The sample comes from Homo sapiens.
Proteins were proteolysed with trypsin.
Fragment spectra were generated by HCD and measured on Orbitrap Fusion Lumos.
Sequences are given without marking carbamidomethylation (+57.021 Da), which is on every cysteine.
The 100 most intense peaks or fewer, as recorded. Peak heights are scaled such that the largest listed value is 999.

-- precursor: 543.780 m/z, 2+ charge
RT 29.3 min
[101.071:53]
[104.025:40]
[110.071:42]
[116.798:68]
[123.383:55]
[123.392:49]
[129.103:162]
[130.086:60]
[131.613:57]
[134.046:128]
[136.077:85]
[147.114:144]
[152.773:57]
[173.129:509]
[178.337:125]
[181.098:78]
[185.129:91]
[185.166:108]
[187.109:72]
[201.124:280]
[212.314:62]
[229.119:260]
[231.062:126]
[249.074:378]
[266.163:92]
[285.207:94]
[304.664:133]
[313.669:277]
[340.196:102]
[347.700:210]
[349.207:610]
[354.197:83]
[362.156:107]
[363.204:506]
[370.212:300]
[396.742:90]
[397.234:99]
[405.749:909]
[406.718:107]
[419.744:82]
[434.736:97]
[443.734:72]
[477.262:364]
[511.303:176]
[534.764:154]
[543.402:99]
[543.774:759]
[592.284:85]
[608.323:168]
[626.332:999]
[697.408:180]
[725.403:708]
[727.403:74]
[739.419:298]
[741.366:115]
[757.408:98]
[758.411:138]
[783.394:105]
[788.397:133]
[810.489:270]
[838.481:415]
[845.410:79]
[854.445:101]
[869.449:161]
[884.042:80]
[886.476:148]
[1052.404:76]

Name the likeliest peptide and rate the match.
RKPEDVLDD (very high)

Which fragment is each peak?
626.332 [b5], 725.403 [b6], 363.204 [b6 2+], 838.481 [b7], 249.074 [y2], 477.262 [b8 2+], 201.124 [internal LD-CO], 313.669 [b5 2+], 810.489 [a7], 229.119 [internal LD], 697.408 [a6], 511.303 [b4], 608.323 [b5-H2O], 304.664 [b5-H2O 2+], 134.046 [y1], 231.062 [y2-H2O], 362.156 [y3], 285.207 [b2], 354.197 [b6-H2O 2+], 419.744 [b7 2+]